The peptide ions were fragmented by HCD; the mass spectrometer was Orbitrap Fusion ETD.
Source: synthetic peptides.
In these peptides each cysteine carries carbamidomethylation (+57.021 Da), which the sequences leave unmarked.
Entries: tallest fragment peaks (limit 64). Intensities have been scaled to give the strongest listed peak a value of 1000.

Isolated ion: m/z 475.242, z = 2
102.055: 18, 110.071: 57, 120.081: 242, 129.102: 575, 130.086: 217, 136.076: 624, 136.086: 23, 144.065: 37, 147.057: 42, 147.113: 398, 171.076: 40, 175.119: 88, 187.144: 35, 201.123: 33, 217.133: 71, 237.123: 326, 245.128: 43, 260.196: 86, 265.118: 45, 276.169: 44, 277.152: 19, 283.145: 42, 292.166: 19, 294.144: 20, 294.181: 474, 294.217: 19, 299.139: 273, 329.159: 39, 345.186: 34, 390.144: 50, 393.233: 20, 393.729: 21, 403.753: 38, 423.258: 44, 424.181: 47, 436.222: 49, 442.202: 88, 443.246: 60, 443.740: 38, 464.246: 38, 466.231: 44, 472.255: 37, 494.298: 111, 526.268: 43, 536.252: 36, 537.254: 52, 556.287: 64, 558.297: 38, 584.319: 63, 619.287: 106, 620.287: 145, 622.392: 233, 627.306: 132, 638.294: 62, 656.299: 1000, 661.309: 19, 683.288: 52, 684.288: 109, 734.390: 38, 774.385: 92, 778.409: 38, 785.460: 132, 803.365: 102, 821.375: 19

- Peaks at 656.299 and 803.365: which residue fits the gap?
  They sit 147.066 apart, and that matches phenylalanine (F) (residue mass 147.068).

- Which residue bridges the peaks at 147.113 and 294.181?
  gap=147.068; residue=phenylalanine (F); residue mass=147.068

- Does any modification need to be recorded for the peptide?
  Yes, the peptide is modified: acetylation on the N-terminus.

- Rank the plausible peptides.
  [+42.0106]-QRDVDFK
Reliability: highly likely, 85%
Could also be: anything else - less likely, 15%

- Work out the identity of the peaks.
  Imm-F = 120.081, y1-H2O = 129.102, y1-NH3 = 130.086, y1 = 147.113, b1 = 171.076, y2-H2O = 276.169, y2-NH3 = 277.152, y2 = 294.181, b3 = 442.202, precursor-H2O²⁺ = 466.231, b5-H2O = 638.294, b5 = 656.299, b6 = 803.365